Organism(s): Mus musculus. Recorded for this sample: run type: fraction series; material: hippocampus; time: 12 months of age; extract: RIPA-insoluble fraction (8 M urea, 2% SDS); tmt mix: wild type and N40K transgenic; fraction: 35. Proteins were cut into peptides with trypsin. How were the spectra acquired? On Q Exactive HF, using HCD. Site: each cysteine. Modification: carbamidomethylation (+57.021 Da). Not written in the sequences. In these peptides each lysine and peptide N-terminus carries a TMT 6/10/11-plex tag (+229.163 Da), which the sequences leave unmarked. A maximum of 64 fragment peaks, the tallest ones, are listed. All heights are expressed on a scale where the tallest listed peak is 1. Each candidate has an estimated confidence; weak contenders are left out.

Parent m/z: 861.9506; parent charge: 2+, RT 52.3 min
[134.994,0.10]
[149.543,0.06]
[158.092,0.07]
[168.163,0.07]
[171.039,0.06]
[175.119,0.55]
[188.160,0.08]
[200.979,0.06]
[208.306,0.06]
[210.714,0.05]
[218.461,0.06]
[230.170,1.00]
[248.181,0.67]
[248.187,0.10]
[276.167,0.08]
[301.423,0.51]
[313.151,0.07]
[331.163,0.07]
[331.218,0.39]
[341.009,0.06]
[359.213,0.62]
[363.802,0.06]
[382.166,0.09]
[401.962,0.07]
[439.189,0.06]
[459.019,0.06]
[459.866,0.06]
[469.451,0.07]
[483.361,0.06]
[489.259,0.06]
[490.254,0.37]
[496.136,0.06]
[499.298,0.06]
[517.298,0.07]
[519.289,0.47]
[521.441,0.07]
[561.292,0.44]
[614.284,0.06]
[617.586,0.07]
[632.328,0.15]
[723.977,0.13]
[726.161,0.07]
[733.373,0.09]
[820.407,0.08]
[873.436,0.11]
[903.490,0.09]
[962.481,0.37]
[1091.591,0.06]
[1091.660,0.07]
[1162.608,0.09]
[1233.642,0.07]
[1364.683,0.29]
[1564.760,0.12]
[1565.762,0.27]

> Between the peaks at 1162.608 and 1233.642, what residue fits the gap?
Gap of 71.034 observed, consistent with residue mass 71.037 for alanine (A).

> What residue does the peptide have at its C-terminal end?
R, arginine.

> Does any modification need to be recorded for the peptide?
No.

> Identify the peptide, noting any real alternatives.
1. EMAATSAAIEAATTR, probability 0.99

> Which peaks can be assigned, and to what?
y1-NH3 158.092; y1 175.119; intact tag 230.170; y2 276.167; internal AATS 331.163; a1 331.218; b1 359.213; b2 490.254; y5 519.289; b3 561.292; b4 632.328; b5 733.373; b6 820.407; b7-H2O 873.436; y9 903.490; b8 962.481; y12 1162.608; y13 1233.642; y14 1364.683

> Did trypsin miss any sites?
No missed sites.

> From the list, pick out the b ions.
b1, b2, b3, b4, b5, b6 and b8.